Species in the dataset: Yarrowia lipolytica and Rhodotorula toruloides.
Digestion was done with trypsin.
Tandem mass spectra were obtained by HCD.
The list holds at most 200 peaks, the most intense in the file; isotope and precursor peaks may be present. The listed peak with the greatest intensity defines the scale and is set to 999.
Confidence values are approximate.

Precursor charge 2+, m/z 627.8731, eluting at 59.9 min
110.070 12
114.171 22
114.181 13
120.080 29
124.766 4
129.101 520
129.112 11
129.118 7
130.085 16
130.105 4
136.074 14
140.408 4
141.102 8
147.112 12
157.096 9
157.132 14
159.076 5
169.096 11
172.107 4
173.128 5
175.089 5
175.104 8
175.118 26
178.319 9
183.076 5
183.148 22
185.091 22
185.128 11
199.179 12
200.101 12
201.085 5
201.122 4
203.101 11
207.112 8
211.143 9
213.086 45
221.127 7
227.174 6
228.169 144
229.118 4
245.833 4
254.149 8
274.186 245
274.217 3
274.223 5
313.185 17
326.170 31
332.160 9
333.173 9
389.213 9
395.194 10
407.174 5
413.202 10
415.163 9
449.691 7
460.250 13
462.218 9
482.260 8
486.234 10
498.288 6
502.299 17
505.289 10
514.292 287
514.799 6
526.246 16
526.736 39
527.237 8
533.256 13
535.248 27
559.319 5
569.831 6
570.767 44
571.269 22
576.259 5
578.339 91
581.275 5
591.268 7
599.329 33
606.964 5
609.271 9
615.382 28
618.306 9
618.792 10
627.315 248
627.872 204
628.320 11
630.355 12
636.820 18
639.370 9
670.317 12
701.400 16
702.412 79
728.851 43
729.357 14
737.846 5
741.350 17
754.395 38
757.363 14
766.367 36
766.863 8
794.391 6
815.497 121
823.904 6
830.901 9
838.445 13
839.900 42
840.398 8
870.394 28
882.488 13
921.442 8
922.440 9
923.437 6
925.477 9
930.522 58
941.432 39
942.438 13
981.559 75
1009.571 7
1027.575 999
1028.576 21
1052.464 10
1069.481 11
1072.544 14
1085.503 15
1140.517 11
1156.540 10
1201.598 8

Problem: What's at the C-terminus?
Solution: Arginine, symbol R.

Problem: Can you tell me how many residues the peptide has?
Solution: It has 11 residues.

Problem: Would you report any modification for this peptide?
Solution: No, none.

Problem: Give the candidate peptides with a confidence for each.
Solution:
* VKPDLSLIDVR | very high

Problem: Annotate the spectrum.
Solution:
m/z 1027.575: y9+
m/z 514.292: y9++
m/z 274.186: y2+
m/z 627.872: precursor++
m/z 228.169: b2+
m/z 815.497: y7+
m/z 578.339: y10++
m/z 702.412: y6+
m/z 981.559: b9+
m/z 930.522: y8+
m/z 213.086: internal PD
m/z 326.170: internal PDL
m/z 615.382: y5+
m/z 175.118: y1+
m/z 185.091: internal PD-CO
m/z 1028.576: y9+ iso1
m/z 502.299: y4+
m/z 199.179: internal LI-CO
m/z 129.112: immonium R
m/z 505.289: y9-H2O++
m/z 413.202: internal PDLS
m/z 211.143: b2-NH3+
m/z 639.370: internal PDLSLI
m/z 389.213: y3+
m/z 1009.571: y9-H2O+
m/z 227.174: internal LI
m/z 569.831: y10-NH3++
m/z 173.128: internal LS-CO
m/z 201.122: internal LS
m/z 229.118: internal DL